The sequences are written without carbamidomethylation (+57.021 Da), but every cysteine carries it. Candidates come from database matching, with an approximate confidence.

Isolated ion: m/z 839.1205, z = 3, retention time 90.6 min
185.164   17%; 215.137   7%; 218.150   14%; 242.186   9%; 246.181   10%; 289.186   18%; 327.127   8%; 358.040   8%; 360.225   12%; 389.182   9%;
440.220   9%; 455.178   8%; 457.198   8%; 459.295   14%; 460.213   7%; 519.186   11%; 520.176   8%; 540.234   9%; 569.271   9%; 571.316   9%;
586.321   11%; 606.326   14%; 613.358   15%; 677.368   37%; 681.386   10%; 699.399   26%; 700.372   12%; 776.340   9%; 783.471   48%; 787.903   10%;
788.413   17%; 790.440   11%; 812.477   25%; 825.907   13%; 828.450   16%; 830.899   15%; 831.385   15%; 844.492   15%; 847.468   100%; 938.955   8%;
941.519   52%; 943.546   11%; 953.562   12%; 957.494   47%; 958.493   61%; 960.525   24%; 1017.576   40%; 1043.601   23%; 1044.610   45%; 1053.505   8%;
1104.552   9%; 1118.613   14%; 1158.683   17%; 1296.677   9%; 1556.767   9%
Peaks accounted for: {"215.137": "int TI", "218.150": "y2", "242.186": "b2", "289.186": "y3", "360.225": "y4", "389.182": "int GLAM[+15.9949]", "459.295": "y5", "586.321": "b6", "606.326": "y6", "677.368": "y7", "681.386": "b7-H2O", "699.399": "b7", "783.471": "y9-CH4SO", "787.903": "y17²⁺", "790.440": "y8", "812.477": "b8", "847.468": "y9", "941.519": "b9", "943.546": "y10-NH3", "1017.576": "y11", "1118.613": "y12"}
Proposed peptides: {"LKAGDTIIEPTSGNTGIGLAM[+15.9949]VAAAK": 0.99}
Mods: oxidation on M21; Chemical formula: C108H187N29O37S; Monoisotopic mass: 2514.3363 Da; Share of listed intensity explained: 49%; Measured neutral mass: 2514.340 Da

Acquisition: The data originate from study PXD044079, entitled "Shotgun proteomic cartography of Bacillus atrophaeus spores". This one is from Bacillus atrophaeus ATCC 9372. Sample details: strain: ATCC 9372; material: spores; extract: SDS-PAGE single band, trypsin digest. The proteins were cleaved with trypsin. Spectra from Q Exactive HF.